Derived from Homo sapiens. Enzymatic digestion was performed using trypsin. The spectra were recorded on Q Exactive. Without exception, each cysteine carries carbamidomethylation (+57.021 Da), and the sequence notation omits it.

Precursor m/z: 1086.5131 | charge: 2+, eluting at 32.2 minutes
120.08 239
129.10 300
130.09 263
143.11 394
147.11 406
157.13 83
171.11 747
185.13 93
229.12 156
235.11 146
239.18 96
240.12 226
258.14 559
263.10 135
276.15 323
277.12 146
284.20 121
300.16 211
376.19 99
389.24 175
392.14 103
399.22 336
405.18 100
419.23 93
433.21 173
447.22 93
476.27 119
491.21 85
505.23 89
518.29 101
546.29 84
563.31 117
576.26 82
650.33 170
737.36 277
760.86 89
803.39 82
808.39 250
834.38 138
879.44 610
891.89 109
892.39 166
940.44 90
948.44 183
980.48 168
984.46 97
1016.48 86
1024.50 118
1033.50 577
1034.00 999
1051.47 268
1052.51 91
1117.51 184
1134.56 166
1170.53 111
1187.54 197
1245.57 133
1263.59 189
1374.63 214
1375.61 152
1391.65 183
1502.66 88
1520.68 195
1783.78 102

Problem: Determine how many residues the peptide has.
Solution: 20 residues long.

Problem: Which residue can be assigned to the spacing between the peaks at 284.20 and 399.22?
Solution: They sit 115.02 apart, and that matches aspartate (D) (residue mass 115.03).

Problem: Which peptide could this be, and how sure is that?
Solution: VALDFEQEMAMVASSSSLEK (0.99)

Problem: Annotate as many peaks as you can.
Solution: 147.11 (y1), 276.15 (y2), 389.24 (y3), 476.27 (y4), 563.31 (y5), 650.33 (y6), 737.36 (y7), 808.39 (y8), 171.11 (b2), 284.20 (b3), 399.22 (b4), 546.29 (b5), 803.39 (b7), 1783.78 (b17), 129.10 (y1-H2O), 130.09 (y1-NH3), 518.29 (a5), 300.16 (int(ALD)), 376.19 (int(LDF)), 392.14 (int(DFE)), 405.18 (int(FEQ)), 447.22 (int(ALDF)), 505.23 (int(LDFE)), 120.08 (imm. F)

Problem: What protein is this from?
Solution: POTE ankyrin domain family member J (POTEJ, P0CG39), residues 882 to 901.

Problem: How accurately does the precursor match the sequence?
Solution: Expected m/z 1086.5136; deviation -0.4 ppm.

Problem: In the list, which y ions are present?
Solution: y1, y2, y3, y4, y5, y6, y7 and y8.